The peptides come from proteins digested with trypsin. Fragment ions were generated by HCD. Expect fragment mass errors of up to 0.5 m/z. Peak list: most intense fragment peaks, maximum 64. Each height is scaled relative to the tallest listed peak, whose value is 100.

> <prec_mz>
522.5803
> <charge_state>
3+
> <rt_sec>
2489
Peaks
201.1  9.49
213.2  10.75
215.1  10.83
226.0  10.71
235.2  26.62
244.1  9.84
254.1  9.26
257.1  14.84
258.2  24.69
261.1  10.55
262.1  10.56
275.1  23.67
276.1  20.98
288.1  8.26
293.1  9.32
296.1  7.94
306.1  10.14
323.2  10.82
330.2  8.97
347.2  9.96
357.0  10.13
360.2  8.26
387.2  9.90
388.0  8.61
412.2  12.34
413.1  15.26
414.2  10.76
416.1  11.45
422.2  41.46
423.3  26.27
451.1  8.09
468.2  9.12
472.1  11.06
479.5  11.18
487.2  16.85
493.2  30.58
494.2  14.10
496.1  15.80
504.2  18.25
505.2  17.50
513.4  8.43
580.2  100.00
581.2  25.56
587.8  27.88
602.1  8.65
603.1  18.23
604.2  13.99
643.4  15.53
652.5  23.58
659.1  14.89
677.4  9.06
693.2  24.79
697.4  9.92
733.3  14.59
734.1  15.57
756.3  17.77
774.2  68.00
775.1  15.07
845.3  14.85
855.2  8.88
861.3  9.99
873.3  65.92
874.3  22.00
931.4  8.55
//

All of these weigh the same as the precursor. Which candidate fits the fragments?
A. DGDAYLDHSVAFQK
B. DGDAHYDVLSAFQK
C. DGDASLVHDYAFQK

Select B (DGDAHYDVLSAFQK). Matches (b and y ions) = 7 for A, 16 for B and 7 for C.

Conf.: 0.99
Peak labels: [(275.1, "y2"), (422.2, "y3"), (493.2, "y4"), (580.2, "y5"), (693.2, "y6"), (697.4, "y12 2+"), (288.1, "b3"), (496.1, "b5"), (659.1, "b6"), (330.2, "b6 2+"), (774.2, "b7"), (873.3, "b8"), (468.2, "a5"), (581.2, "y5 isotope"), (775.1, "b7 isotope"), (874.3, "b8 isotope")]